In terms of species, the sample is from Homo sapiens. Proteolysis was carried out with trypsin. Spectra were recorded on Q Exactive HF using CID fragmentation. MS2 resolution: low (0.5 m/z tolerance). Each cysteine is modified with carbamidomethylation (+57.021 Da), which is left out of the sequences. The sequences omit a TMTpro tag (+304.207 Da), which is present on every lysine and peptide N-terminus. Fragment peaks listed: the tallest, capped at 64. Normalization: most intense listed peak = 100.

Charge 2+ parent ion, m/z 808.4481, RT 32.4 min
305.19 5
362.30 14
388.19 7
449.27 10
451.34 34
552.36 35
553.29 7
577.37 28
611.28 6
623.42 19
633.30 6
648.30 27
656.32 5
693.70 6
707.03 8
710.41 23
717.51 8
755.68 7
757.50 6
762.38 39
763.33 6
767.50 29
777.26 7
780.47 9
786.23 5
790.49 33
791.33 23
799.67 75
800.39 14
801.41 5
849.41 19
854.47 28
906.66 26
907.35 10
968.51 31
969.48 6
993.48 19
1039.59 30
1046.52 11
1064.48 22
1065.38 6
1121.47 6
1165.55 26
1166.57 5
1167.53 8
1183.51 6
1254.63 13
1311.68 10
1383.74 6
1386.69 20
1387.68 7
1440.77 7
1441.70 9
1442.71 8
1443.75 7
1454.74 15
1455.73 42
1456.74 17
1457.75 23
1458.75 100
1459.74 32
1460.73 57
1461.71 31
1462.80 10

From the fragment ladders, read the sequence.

Since the precursor at m/z 808.4481 has charge 2+, its neutral mass is 1614.882 Da.

y ions read from the C-terminal end; the starting point is water plus a proton (19.018):
y1 451.34: +432.32 = K(+304.21)
y2 552.36: +101.02 = T
y3 623.42: +71.06 = A
y4 710.41: +86.99 = S
y5 767.50: +57.09 = G
y6 854.47: +86.97 = S
y7 968.51: +114.04 = N
y8 1039.59: +71.08 = A
y9 1167.53: +127.94 = Q
y10 1254.63: +87.10 = S
Last y ion to whole peptide (MH+): 361.26 = G with the terminal +304.21

Beginning at a proton (1.007), read the b ions from the N-terminus:
b1 362.30: +361.29 = G with the terminal +304.21
b2 449.27: +86.97 = S
b3 577.37: +128.10 = Q
b4 648.30: +70.93 = A
b5 762.38: +114.08 = N
b6 849.41: +87.03 = S
b8 993.48: +144.07 = possibly G + S
b9 1064.48: +71.00 = A
b10 1165.55: +101.07 = T
Remaining mass between the last b ion and MH+ - H2O: 432.33 = K(+304.21)

matched_peptide = GSQANSGSATK; calculated_mass = 1614.882 Da.

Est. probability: 0.99
Peaks accounted for: {"799.67": "parent-18^2+", "762.38": "b5", "552.36": "y2", "451.34": "y1", "968.51": "y7", "1039.59": "y8", "767.50": "y5", "854.47": "y6", "577.37": "b3", "648.30": "b4", "1165.55": "b10", "710.41": "y4", "1064.48": "b9", "849.41": "b6", "993.48": "b8", "623.42": "y3", "800.39": "parent-17^2+", "362.30": "b1", "1254.63": "y10", "1046.52": "b9-18", "449.27": "b2", "1167.53": "y9", "553.29": "y2 isotope", "1065.38": "b9 isotope", "969.48": "y7 isotope", "763.33": "b5 isotope", "1166.57": "b10 isotope"}